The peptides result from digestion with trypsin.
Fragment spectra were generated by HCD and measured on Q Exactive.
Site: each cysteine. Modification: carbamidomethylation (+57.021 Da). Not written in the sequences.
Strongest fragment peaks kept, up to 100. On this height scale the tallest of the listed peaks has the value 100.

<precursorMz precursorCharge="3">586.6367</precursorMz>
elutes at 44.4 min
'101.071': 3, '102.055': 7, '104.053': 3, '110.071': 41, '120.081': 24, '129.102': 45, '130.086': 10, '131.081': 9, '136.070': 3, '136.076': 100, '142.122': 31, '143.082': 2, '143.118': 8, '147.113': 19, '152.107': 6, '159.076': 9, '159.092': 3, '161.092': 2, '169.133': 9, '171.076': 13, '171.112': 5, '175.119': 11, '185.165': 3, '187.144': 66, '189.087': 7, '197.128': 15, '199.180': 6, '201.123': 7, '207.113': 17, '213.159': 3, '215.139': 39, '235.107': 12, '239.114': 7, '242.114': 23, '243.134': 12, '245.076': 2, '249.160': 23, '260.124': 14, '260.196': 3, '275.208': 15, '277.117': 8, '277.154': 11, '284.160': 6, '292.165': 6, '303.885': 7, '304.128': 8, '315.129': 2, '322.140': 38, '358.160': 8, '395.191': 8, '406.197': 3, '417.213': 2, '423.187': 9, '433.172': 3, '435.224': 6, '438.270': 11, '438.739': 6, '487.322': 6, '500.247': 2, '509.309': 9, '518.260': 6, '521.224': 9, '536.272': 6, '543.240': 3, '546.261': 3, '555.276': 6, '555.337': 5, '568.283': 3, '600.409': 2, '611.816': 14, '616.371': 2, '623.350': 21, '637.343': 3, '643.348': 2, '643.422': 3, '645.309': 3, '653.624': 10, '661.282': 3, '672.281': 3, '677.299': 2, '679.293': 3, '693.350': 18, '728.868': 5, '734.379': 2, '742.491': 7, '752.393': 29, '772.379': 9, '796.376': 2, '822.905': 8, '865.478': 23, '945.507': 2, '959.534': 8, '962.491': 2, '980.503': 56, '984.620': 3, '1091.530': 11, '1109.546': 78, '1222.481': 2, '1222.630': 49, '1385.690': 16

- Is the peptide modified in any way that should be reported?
  Yes, the peptide bears deamidation on Q7.

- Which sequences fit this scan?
  ITSAYLQ[Deamidated]DIENAYKK
Estimated probability: 99%

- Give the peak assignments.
  Imm-E	102.055
y1-H2O	129.102
y1-NH3	130.086
int SA-CO	131.081
Imm-Y	136.076
y1	147.113
int SA	159.076
int TS-CO	161.092
int TS-H2O	171.076
a2	187.144
int TS	189.087
b2-H2O	197.128
int AY-CO	207.113
b2	215.139
int AY	235.107
int TSA-H2O	242.114
int LQ[Deamidated]	243.134
int Q[Deamidated]D	245.076
int YL-CO	249.160
int TSA	260.124
y2	275.208
int YL	277.154
b3-H2O	284.160
int YK	292.165
int SAY-H2O	304.128
int ENA	315.129
int SAY	322.140
int LQ[Deamidated]D	358.160
int YLQ[Deamidated]	406.197
int TSAY	423.187
int SAYL	435.224
y3	438.270
y4	509.309
b5-H2O	518.260
int YLQ[Deamidated]D	521.224
b5	536.272
y9 2+	555.276
y10 2+	611.816
y5	623.350
y11 2+	693.350
y12 2+	728.868
y6-H2O	734.379
y6	752.393
y13 2+	772.379
y14 2+	822.905
y7	865.478
y8-H2O	962.491
y8	980.503
y9-H2O	1091.530
y9	1109.546
y10	1222.630
y11	1385.690

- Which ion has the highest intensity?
  That's Imm-Y at m/z 136.076, in other words the immonium ion of tyrosine.

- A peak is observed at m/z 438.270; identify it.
  Identity of m/z 438.270: y3 - the last 3 residues (YKK), charge 1+.

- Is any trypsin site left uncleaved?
  The number of missed sites is 1: after K14.

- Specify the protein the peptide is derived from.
  NADH dehydrogenase [ubiquinone] 1 alpha subcomplex subunit 10, mitochondrial (NDUFA10, O95299), residues 229 to 243.